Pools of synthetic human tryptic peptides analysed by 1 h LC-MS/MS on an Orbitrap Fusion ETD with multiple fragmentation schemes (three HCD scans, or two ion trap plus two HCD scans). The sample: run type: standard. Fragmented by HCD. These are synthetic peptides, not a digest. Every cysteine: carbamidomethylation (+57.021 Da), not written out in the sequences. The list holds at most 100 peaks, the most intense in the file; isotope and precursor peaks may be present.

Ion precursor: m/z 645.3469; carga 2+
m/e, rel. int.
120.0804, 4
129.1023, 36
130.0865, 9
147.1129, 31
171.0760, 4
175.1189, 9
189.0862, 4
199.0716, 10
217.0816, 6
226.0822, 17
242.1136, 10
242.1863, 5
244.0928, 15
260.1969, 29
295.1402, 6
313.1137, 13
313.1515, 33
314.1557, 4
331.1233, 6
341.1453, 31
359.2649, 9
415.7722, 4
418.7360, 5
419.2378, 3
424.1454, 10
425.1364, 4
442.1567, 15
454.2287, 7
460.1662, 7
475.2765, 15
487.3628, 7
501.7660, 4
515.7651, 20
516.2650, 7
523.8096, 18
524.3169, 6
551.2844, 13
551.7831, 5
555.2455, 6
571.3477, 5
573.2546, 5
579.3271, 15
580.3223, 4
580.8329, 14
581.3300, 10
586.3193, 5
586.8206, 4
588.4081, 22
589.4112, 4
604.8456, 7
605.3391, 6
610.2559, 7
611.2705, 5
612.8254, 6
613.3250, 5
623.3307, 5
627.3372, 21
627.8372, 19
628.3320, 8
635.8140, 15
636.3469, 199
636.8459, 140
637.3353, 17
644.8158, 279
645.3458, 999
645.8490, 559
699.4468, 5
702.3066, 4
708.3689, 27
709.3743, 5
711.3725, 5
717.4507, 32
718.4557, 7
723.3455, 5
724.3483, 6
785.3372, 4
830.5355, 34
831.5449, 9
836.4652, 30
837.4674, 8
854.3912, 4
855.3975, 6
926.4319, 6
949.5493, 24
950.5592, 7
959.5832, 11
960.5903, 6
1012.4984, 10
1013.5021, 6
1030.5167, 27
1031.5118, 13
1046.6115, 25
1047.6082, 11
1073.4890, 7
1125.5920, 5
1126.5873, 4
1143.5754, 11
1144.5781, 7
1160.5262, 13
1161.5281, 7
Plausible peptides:
1. ENSELETKVLK 0.90
PTMs: none | Calculated monoisotopic mass: 1288.6874 Da | Intensity explained: 28% | Bond coverage: 10 of 10 | Observed mass: 1288.679 Da | Residues whose order the peaks leave open: none
Labelled peaks: y1-H2O+ (129.10) | y1-NH3+ (130.09) | y1+ (147.11) | int. SE-CO (189.09) | int. SE-H2O (199.07) | int. SE (217.08) | b2-H2O+ (226.08) | y2-H2O+ (242.19) | b2+ (244.09) | y2+ (260.20) | b3-H2O+ (313.11) | b3+ (331.12) | y3+ (359.26) | y7++ (415.77) | b4-H2O+ (442.16) | b4+ (460.17) | y4+ (487.36) | b9++ (515.77) | b9++ 13C (516.27) | y9++ (523.81) | b5-H2O+ (555.25) | b5+ (573.25) | y10++ (580.83) | y10++ 13C (581.33) | y5+ (588.41) | y5+ 13C (589.41) | precursor-H2O++ (636.35) | precursor-H2O++ 13C (636.85) | y6-H2O+ (699.45) | b6+ (702.31) | y6+ (717.45) | y6+ 13C (718.46) | b7-H2O+ (785.34) | y7+ (830.54) | y7+ 13C (831.54) | y8+ (959.58) | y8+ 13C (960.59) | b9-H2O+ (1012.50) | b9-H2O+ 13C (1013.50) | b9+ (1030.52) | b9+ 13C (1031.51) | y9+ (1046.61) | y9+ 13C (1047.61) | b10-H2O+ (1125.59) | b10-H2O+ 13C (1126.59) | b10+ (1143.58) | b10+ 13C (1144.58)